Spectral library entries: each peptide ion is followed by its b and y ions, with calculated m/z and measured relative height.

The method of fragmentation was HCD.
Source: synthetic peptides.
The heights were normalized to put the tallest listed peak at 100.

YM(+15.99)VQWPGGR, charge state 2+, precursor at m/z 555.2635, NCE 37
175.119 (21%) (y1)
193.611 (2%) (y4++)
232.140 (3%) (y2)
289.162 (9%) (y3)
311.106 (61%) (b2)
386.215 (94%) (y4)
410.174 (12%) (b3)
538.233 (7%) (b4)
572.294 (58%) (y5)
700.353 (49%) (y6)
799.421 (100%) (y7)
946.456 (4%) (y8)

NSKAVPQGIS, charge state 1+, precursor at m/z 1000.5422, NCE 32
202.082 (4%) (b2)
330.177 (9%) (b3)
401.214 (51%) (b4)
500.283 (62%) (b5)
501.267 (100%) (y5)
600.335 (6%) (y6)
725.394 (5%) (b7)
895.500 (12%) (b9)

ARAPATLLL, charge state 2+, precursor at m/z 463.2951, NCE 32
132.102 (13%) (y1)
228.146 (2%) (b2)
245.186 (18%) (y2)
284.664 (2%) (b6++)
299.183 (2%) (b3)
341.206 (4%) (b7++)
396.235 (1%) (b4)
397.748 (1%) (b8++)
467.272 (5%) (b5)
568.320 (46%) (b6)
681.404 (100%) (b7)
794.488 (16%) (b8)

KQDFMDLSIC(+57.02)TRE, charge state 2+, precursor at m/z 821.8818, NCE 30
148.060 (2%) (y1)
257.161 (28%) (b2)
304.162 (7%) (y2)
372.188 (45%) (b3)
405.209 (14%) (y3)
519.256 (17%) (b4)
565.240 (43%) (y4)
636.292 (2%) (y10++)
650.297 (16%) (b5)
678.324 (25%) (y5)
748.355 (15%) (b12++)
765.356 (100%) (y6)
878.440 (98%) (y7)
965.440 (6%) (b8)
993.467 (66%) (y8)
1078.524 (6%) (b9)
1124.507 (53%) (y9)
1238.554 (2%) (b10)
1271.576 (37%) (y10)
1386.603 (44%) (y11)
1514.661 (5%) (y12)

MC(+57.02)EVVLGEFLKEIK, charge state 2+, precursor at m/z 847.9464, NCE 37
147.113 (11%) (y1)
260.197 (14%) (y2)
292.078 (72%) (b2)
389.239 (11%) (y3)
421.121 (100%) (b3)
517.334 (26%) (y4)
520.189 (38%) (b4)
619.258 (6%) (b5)
630.419 (12%) (y5)
637.890 (1%) (y11++)
777.487 (14%) (y6)
782.426 (1%) (y13++)
906.529 (4%) (y7)
918.406 (1%) (b8)
963.551 (42%) (y8)
1076.635 (35%) (y9)
1175.703 (23%) (y10)
1274.772 (9%) (y11)
1403.814 (7%) (y12)
1435.696 (2%) (b12)

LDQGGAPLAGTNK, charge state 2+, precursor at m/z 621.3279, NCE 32
147.113 (4%) (y1)
229.118 (18%) (b2)
261.156 (8%) (y2)
350.703 (20%) (y7++)
357.177 (9%) (b3)
362.203 (6%) (y3)
414.198 (6%) (b4)
419.225 (23%) (y4)
471.220 (1%) (b5)
490.262 (31%) (y5)
507.272 (6%) (y11++)
542.257 (4%) (b6)
603.346 (6%) (y6)
700.399 (100%) (y7)
752.394 (1%) (b8)
771.436 (12%) (y8)
828.457 (22%) (y9)
885.479 (63%) (y10)
1013.537 (5%) (y11)
1128.564 (7%) (y12)

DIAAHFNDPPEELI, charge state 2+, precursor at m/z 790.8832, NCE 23
132.102 (3%) (y1)
229.118 (4%) (b2)
245.186 (24%) (y2)
300.155 (2%) (b3)
374.229 (4%) (y3)
491.225 (6%) (b9++)
508.251 (2%) (b5)
539.751 (6%) (b10++)
600.324 (6%) (y5)
604.273 (24%) (b11++)
668.794 (100%) (b12++)
676.828 (1%) (y12++)
697.377 (28%) (y6)
725.336 (34%) (b13++)
769.363 (8%) (b7)
812.404 (2%) (y7)
884.390 (58%) (b8)
981.442 (13%) (b9)
1073.515 (1%) (y9)
1078.495 (1%) (b10)
1207.538 (13%) (b11)
1336.580 (29%) (b12)
1352.648 (1%) (y12)
1449.664 (2%) (b13)

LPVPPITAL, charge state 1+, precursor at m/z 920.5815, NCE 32
203.139 (1%) (y2)
211.144 (4%) (b2)
304.187 (1%) (y3)
310.213 (1%) (b3)
407.265 (5%) (b4)
504.318 (1%) (b5)
514.324 (5%) (y5)
611.376 (100%) (y6)
617.402 (4%) (b6)
710.445 (1%) (y7)
718.450 (3%) (b7)
789.487 (2%) (b8)
807.497 (2%) (y8)

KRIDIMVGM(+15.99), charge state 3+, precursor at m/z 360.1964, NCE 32
166.053 (100%) (y1)
223.075 (24%) (y2)
257.161 (9%) (b4++)
285.203 (7%) (b2)
313.703 (10%) (b5++)
379.223 (11%) (b6++)
513.314 (69%) (b4)
626.398 (37%) (b5)
757.439 (46%) (b6)

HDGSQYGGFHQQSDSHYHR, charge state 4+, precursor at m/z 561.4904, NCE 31
175.119 (30%) (y1)
253.093 (54%) (b2)
306.654 (28%) (y4++)
310.115 (5%) (b3)
312.178 (28%) (y2)
344.638 (7%) (b6++)
350.170 (100%) (y5++)
373.149 (8%) (b7++)
397.147 (7%) (b4)
432.194 (31%) (y10+++)
475.241 (75%) (y3)
481.217 (10%) (y11+++)
500.224 (13%) (y12+++)
515.228 (6%) (y8++)
519.231 (17%) (y13+++)
525.205 (53%) (b5)
543.723 (15%) (b10++)
573.585 (14%) (y14+++)
579.258 (21%) (y9++)
590.240 (8%) (b16+++)
607.752 (13%) (b11++)
612.300 (33%) (y4)
616.272 (6%) (y15+++)
647.787 (43%) (y10++)
664.289 (15%) (y17+++)
671.782 (9%) (b12++)
688.269 (6%) (b6)
690.281 (9%) (b18+++)
699.332 (20%) (y5)
702.632 (16%) (y18+++)
721.321 (12%) (y11++)
745.290 (6%) (b7)
749.832 (22%) (y12++)
772.811 (59%) (b14++)
778.343 (73%) (y13++)
802.311 (18%) (b8)
814.359 (6%) (y6)
816.327 (21%) (b15++)
859.875 (39%) (y14++)
901.391 (7%) (y7)
949.380 (15%) (b9)
1029.450 (7%) (y8)
1086.439 (6%) (b10)
1157.508 (7%) (y9)